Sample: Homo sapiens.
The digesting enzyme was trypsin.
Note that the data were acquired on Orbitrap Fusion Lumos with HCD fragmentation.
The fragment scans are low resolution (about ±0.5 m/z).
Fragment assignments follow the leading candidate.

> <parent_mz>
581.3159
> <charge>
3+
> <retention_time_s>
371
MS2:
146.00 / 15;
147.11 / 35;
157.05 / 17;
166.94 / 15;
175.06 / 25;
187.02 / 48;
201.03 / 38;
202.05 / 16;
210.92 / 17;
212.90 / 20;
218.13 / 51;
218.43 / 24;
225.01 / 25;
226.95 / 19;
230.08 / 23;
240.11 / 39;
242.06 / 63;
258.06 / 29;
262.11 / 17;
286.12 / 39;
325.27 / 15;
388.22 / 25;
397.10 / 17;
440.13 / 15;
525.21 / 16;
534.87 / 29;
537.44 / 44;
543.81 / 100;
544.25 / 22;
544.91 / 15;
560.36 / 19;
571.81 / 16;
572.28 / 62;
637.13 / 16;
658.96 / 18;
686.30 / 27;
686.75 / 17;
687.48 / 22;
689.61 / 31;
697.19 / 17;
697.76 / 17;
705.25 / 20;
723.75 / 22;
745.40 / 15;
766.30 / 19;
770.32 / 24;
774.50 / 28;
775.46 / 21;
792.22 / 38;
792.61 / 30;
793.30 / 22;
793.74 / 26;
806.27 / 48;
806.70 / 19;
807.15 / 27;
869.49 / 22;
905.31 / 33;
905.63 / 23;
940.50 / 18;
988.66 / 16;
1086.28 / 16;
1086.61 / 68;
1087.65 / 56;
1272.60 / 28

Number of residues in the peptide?
16 residues long.

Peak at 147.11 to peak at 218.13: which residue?
The match is alanine (A): gap 71.02, residue mass 71.04.

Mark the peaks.
147.11 is y1; 218.13 is y2; 388.22 is y4; 774.50 is y7; 1086.61 is y10; 543.81 is y10++; 1272.60 is y12; 637.13 is y12++; 686.30 is y13++; 242.06 is b2; 534.87 is y10-H2O++; 225.01 is b2-NH3; 1087.65 is y10 isotope

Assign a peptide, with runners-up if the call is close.
IQEVGEPSKEEKAVAK
ID confidence: 99%

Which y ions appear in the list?
y1, y2, y4, y7, y10, y12 and y13.

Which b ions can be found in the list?
b2.

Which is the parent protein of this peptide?
Translocation protein SEC62 (SEC62, Q99442), residues 11 to 26.